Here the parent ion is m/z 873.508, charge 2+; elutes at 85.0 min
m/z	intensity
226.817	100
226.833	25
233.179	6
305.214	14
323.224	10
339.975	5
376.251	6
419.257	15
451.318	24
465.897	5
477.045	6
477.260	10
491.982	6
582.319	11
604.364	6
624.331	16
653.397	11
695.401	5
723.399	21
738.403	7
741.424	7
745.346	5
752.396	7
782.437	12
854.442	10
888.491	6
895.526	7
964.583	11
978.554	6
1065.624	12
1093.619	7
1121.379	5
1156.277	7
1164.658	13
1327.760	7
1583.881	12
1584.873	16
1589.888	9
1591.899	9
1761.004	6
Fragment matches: y1 451.318, b1 419.257, tag ion 305.214, b8 1164.658, y4 782.437, y7 1065.624, y3 653.397, b6 964.583, b2 582.319, y5 895.526, b4 738.403, b7 1093.619, y9 1327.760
Candidates:
1) (tmtpro)-NYVGLIEAMK(tmtpro), 0.99
Chemical formula: C67[13C]14H134N14[15N]4O21S; Calculated monoisotopic mass: 1745.0043 Da; Intensity explained: 31%; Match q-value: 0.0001; Precursor neutral mass: 1745.001 Da

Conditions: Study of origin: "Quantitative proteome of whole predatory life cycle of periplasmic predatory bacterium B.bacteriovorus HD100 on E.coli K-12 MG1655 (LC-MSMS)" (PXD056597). The specimen is from Bdellovibrio bacteriovorus HD100. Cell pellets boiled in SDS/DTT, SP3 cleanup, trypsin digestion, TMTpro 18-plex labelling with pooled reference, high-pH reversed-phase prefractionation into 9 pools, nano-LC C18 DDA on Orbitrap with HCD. Digest: trypsin. Measured on Orbitrap Fusion Lumos.